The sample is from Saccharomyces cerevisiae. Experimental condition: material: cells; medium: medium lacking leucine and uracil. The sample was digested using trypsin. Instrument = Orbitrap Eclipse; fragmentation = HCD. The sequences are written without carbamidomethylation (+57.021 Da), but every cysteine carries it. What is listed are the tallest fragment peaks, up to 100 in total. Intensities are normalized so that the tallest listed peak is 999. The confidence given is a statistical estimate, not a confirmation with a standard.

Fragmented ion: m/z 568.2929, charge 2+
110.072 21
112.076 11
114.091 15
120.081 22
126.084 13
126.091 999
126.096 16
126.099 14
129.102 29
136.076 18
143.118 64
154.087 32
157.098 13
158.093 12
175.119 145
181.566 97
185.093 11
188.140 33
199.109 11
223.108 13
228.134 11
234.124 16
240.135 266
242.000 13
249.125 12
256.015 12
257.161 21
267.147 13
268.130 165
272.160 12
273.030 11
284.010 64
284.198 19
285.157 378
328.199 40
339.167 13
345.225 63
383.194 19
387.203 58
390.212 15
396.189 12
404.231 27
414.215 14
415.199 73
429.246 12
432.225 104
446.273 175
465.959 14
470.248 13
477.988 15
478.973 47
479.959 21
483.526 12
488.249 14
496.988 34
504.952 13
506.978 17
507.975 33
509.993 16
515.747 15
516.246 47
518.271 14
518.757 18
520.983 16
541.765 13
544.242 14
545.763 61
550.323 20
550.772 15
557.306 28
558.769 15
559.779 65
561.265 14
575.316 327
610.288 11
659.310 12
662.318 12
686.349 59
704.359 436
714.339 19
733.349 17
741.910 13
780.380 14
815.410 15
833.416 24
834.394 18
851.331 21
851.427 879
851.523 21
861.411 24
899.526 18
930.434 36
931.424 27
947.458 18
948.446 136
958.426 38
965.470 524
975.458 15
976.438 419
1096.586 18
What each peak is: 126.091: imm(K(ac)-NH3); 851.427: y6+; 965.470: y7+; 704.359: y5+; 285.157: b2+; 575.316: y4+; 446.273: y3+; 268.130: b2-NH3+; 175.119: y1+; 948.446: y7-NH3+; 432.225: b3+; 415.199: b3-NH3+; 559.779: prec-NH3++; 143.118: a1+; 345.225: y2+; 686.349: y5-H2O+; 328.199: y2-NH3+; 557.306: y4-H2O+; 404.231: a3+; 833.416: y6-H2O+; 120.081: imm(F); 257.161: a2+; 834.394: y6-NH3+; 947.458: y7-H2O+; 414.215: b3-H2O+; 544.242: b4-NH3+; 561.265: b4+; 267.147: b2-H2O+; 272.160: int TK[+42.0106]; 429.246: y3-NH3+; 158.093: y1-NH3+
Top candidate: K[+42.0106]NFEETK[+42.0106]R, 0.90
Modified residues: acetylation on K1 and acetylation on K7
Elemental formula: C49H78N14O17
Calculated mass: 1134.5669 Da
Error: +3.8 ppm
Bonds covered: 7 of 7
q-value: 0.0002
Order not fixed by the main ion series: none